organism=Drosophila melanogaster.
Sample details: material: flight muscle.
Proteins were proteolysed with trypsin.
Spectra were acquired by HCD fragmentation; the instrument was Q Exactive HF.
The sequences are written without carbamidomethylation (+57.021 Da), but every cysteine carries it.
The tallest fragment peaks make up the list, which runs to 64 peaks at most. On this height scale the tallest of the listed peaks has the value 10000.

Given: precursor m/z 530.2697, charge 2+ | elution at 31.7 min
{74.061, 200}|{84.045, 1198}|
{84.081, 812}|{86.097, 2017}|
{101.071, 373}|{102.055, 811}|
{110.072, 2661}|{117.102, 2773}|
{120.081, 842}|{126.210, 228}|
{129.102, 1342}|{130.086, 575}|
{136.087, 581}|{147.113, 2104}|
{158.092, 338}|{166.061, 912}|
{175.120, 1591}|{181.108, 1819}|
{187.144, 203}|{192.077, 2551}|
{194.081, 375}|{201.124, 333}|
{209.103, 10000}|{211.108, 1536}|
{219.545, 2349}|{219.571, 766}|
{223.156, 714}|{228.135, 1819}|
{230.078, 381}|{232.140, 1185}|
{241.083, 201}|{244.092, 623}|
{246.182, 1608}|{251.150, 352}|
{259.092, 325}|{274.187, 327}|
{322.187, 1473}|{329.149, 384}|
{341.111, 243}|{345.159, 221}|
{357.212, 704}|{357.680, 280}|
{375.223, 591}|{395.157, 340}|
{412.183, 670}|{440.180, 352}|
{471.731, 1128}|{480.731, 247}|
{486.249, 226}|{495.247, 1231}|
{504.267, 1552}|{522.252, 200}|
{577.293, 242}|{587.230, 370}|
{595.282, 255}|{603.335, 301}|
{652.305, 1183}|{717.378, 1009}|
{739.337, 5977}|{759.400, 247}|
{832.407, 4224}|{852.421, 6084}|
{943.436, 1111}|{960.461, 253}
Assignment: VQDNVEEVK
Match confidence: 99%
Modifications: none | Elemental formula: C44H74N12O18 | Theoretical neutral mass: 1058.5244 Da | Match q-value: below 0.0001 | Measured neutral mass: 1058.525 Da
Ions assigned: y1 147.113; y2 246.182; y3 375.223; y4 504.267; y5 603.335; y6 717.378; y7 832.407; y8 960.461; y8^2+ 480.731; b2 228.135; y1-H2O 129.102; y1-NH3 130.086; y3-H2O 357.212; y8-NH3 943.436; y8-H2O^2+ 471.731; b2-NH3 211.108; b4-NH3 440.180; imm(E-H2O) 84.045; imm(K-NH3) 84.081; imm(Q) 101.071; imm(E) 102.055